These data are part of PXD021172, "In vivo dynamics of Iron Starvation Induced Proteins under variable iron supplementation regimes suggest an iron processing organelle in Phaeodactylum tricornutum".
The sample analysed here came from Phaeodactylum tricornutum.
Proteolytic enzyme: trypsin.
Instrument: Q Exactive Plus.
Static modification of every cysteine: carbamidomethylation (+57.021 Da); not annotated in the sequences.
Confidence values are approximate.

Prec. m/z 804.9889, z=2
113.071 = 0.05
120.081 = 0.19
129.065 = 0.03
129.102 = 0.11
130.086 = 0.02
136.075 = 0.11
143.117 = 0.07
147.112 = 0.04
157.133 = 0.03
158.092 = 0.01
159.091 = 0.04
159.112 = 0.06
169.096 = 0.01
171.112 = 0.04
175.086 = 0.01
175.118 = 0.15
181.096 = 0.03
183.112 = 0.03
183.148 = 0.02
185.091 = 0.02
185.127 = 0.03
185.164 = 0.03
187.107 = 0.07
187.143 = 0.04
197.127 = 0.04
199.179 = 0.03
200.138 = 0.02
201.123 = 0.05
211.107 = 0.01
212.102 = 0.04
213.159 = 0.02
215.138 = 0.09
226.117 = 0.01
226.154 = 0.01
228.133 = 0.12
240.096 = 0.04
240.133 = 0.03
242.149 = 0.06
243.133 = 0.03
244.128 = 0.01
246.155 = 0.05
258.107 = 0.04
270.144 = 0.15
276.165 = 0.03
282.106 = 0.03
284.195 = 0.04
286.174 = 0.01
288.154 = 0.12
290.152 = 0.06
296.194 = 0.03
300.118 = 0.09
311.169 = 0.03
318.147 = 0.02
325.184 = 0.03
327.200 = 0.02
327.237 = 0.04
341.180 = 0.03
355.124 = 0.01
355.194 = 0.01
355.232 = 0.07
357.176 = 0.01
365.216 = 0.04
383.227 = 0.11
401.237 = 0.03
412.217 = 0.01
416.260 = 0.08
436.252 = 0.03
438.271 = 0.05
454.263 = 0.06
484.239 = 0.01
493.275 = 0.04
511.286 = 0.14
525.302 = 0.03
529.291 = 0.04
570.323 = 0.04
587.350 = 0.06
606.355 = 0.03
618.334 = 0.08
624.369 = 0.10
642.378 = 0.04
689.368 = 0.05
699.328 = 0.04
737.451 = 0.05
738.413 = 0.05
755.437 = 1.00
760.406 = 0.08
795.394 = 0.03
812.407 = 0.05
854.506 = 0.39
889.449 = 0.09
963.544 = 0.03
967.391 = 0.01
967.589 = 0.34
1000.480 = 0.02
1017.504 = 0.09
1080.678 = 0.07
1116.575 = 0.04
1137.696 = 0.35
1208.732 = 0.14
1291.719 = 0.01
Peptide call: SVTLAGLLVPAPTITR (prob. 0.99)
Mods: none | Molecular formula: C73H129N19O21 | Theoretical neutral mass: 1607.9610 Da | Explained intensity: 65% | Bonds covered: 11 of 15 | Measured neutral mass: 1607.963 Da | Residues the ladder does not order: S1-V2, P10-A11, P12-I14
What each peak is:
ion	m/z
internal-AG	129.065
internal-GL-CO	143.117
internal-LA-CO	157.133
y1-NH3	158.092
a2	159.112
b2-H2O	169.096
internal-GL	171.112
y1	175.118
internal-VT-H2O	183.112
internal-LA	185.127
internal-LV-CO	185.164
b2	187.107
internal-TL-CO	187.143
internal-VP	197.127
internal-VT	201.123
internal-LV	213.159
internal-TL	215.138
internal-LAG	242.149
b3-H2O	270.144
y2	276.165
internal-GLL	284.195
internal-TLA	286.174
b3	288.154
internal-LAGL	355.232
internal-VPAP	365.216
b4-H2O	383.227
b4	401.237
b5-H2O	454.263
b6-H2O	511.286
b6	529.291
y5-NH3	570.323
y5	587.350
b7-H2O	624.369
b7	642.378
b8-H2O	737.451
y7-NH3	738.413
y7	755.437
y8	854.506
y9	967.589
y10	1080.678
y11	1137.696
y12	1208.732